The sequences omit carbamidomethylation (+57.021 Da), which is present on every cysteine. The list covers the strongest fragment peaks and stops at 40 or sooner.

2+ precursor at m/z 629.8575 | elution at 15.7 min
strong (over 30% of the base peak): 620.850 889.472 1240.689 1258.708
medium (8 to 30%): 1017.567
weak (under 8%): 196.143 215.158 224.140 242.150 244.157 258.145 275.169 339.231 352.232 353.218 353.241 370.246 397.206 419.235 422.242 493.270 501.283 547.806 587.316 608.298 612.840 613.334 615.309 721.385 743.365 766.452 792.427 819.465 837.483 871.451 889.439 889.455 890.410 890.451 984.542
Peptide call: QLKPALDAFQK
Confidence: firm, 99%
Modifications: none
Monoisotopic mass: 1257.7081 Da
Error: -6.1 ppm
Cleavages seen: 8 of 10
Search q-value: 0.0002
Species: Akkermansia muciniphila
Order not shown by the fragments: Q1-L2, Q10-K11
Peak annotations: 275.17: y2, 422.24: y3, 493.27: y4, 608.30: y5, 721.39: y6, 792.43: y7, 889.47: y8, 1017.57: y9, 242.15: b2, 370.25: b3, 766.45: b7, 837.48: b8, 984.54: b9, 258.15: y2-NH3, 871.45: y8-H2O, 224.14: b2-H2O, 352.23: b3-H2O, 353.22: b3-NH3, 819.47: b8-H2O, 547.81: b10-H2O++, 620.85: prec-H2O++, 1258.71: prec, 397.21: internal PALD, 615.31: internal PALDAF

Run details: Sampled organism(s): Akkermansia muciniphila ATCC BAA-835. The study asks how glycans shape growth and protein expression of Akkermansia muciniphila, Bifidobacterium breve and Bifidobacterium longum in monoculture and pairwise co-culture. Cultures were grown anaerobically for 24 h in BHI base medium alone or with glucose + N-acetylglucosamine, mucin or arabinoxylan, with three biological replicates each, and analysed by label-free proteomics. Protease used: trypsin. Instrument for these spectra: timsTOF Pro.